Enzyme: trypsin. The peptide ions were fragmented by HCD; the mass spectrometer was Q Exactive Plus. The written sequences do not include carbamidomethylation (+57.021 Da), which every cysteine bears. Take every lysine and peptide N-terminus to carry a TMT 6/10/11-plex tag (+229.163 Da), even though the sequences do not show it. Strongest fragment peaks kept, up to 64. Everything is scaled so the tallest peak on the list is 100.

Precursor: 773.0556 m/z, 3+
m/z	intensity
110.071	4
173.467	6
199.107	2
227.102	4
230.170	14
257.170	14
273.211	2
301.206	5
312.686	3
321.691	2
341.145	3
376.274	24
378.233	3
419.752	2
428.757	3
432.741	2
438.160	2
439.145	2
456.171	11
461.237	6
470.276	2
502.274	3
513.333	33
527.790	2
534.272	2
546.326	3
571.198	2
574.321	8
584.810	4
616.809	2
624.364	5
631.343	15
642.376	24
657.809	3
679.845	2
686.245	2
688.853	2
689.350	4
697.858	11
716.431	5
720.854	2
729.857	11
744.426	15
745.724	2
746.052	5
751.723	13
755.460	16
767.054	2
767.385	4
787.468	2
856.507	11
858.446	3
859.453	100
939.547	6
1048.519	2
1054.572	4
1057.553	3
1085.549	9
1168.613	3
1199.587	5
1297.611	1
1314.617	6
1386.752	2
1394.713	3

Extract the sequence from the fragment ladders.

The precursor appears at m/z 773.0556 with charge 3+; its neutral mass is 2316.145 Da.

y ladder as read from the C-terminus, with water plus a proton (19.018) as the base:
y1 376.274: +357.256 = K(+229.16)
y2 513.333: +137.059 = H
y3 642.376: +129.043 = E
y4 755.460: +113.084 = L/I
y5 856.507: +101.047 = T
Step from the final y ion to the whole peptide (MH+): 1460.65 = a gap, not read here

b ladder from the N-terminus, baseline proton = 1.007:
b1 301.206: +300.199 = A with the terminal +229.16
b2 461.237: +160.031 = C(+57.02)
b3 574.321: +113.084 = L/I
b4 631.343: +57.022 = G
b5 744.426: +113.083 = L/I
b6 859.453: +115.027 = D
b8 1085.549: +226.096 = possibly E + P
b9 1199.587: +114.038 = N
b10 1314.617: +115.030 = D

b 1314.617 plus y 856.507 differs from the neutral mass plus two protons by 147.04 = M(+15.99)

Sequence with mass gaps: ACLGLD<gap 226.096>NDM[Oxidation]TLEHK. Leu and Ile weigh the same, so both are written L.

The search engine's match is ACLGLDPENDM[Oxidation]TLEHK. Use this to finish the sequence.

PE accounts for the 226.096 gap (calc. 226.095).
The peptide's calculated mass is 2316.150 Da.

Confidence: 0.99
Annotated peaks: 859.453 [b6+] | 513.333 [y2+] | 642.376 [y3+] | 376.274 [y1+] | 755.460 [y4+] | 744.426 [b5+] | 631.343 [b4+] | 230.170 [intact tag] | 257.170 [y2++] | 751.723 [parent-CH4SO+++] | 697.858 [y10-CH4SO++] | 456.171 [internal DPEN] | 856.507 [y5+] | 729.857 [y10++] | 1085.549 [b8+] | 574.321 [b3+] | 461.237 [b2+] | 939.547 [y6-CH4SO+] | 1314.617 [b10+] | 624.364 [y3-H2O+] | 1199.587 [b9+] | 716.431 [a5+] | 301.206 [b1+] | 110.071 [immonium H] | 227.102 [internal PE] | 1054.572 [y7-CH4SO+] | 767.385 [parent-NH3+++] | 584.810 [y8-CH4SO++] | 341.145 [internal PEN] | 546.326 [a3+] | 378.233 [y4++] | 502.274 [y6++] | 312.686 [y3-H2O++] | 1057.553 [a8+] | 1394.713 [y10-CH4SO+] | 428.757 [y5++] | 1168.613 [y8-CH4SO+] | 616.809 [y8++] | 199.107 [internal PE-CO] | 419.752 [y5-H2O++] | 767.054 [parent-H2O+++] | 321.691 [y3++] | 720.854 [y10-H2O++] | 470.276 [y6-CH4SO++] | 273.211 [a1+]